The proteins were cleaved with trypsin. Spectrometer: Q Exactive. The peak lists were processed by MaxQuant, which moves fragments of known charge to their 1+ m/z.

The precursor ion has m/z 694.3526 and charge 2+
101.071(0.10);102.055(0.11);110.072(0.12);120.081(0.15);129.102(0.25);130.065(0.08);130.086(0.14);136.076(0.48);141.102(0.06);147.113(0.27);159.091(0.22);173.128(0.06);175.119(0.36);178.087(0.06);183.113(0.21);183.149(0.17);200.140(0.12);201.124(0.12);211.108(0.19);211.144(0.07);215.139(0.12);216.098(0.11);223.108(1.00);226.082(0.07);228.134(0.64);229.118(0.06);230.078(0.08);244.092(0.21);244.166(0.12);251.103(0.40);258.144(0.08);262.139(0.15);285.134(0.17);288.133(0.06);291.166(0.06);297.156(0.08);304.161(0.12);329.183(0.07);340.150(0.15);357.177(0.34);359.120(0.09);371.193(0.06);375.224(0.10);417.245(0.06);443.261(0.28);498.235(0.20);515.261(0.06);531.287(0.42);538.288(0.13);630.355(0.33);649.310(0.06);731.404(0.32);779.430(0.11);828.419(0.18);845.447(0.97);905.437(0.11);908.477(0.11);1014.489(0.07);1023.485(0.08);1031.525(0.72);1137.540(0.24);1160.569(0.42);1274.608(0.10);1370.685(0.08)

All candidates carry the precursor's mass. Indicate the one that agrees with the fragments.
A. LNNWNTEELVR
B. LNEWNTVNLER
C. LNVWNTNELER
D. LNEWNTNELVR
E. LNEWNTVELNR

B fits best.

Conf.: 99%
Annotation:
y1: 175.119
y2: 304.161
y3: 417.245
y4: 531.287
y5: 630.355
y6: 731.404
y7: 845.447
y8: 1031.525
y9: 1160.569
y10: 1274.608
b2: 228.134
b3: 357.177
y7-NH3: 828.419
y8-NH3: 1014.489
b2-NH3: 211.108
b3-NH3: 340.150
a2: 200.140
a3: 329.183
TV-CO internal: 173.128
TV-H2O internal: 183.113
TV internal: 201.124
NT internal: 216.098
NE-H2O internal: 226.082
NE internal: 244.092
imm E: 102.055
imm W: 159.091